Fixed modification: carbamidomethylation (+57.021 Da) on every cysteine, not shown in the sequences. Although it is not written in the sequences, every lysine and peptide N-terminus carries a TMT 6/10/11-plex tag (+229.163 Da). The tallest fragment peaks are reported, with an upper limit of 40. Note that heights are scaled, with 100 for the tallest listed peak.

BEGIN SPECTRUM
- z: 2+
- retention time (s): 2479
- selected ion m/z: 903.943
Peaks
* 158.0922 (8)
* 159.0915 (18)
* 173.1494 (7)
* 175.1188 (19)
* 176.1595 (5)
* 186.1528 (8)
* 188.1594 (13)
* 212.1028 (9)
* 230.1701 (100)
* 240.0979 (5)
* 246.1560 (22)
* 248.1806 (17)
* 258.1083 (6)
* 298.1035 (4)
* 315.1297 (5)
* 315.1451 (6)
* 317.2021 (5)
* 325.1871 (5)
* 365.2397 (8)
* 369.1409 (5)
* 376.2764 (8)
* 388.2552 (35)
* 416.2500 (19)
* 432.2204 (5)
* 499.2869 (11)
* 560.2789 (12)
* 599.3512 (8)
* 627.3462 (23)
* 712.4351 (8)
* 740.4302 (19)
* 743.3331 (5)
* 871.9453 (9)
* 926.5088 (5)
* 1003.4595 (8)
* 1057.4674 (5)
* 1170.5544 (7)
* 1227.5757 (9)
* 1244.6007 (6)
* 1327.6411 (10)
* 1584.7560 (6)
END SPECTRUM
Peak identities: 158.0922 y1-NH3, 159.0915 imm(W), 175.1188 y1, 230.1701 intact tag, 240.0979 internal-GEA-H2O, 246.1560 y2, 258.1083 internal-GEA, 315.1297 internal-EQG, 388.2552 a1, 416.2500 b1, 432.2204 y4, 499.2869 b2-CH4SO, 560.2789 y5, 627.3462 b3-CH4SO, 740.4302 b4-CH4SO, 871.9453 precursor-CH4SO++, 926.5088 b5-CH4SO, 1003.4595 y8, 1227.5757 y10-NH3, 1244.6007 y10, 1327.6411 y11-CH4SO
Peptide candidates:
1) WM(ox)QLWQEQGEAR | secure
Mods: oxidation on M2
Elemental formula: C77[13C]4H120N21[15N]O23S
Theoretical neutral mass: 1805.8722 Da
Explained intensity: 72%
Species: Rattus norvegicus
Residues whose order the peaks leave open: Q3-L4, W5-E7, G9-E10

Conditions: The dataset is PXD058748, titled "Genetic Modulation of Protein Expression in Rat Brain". Taxon: Rattus norvegicus. Recorded for this sample: material: whole brain. Digest: trypsin. Fragment spectra were generated by HCD and measured on Orbitrap Fusion.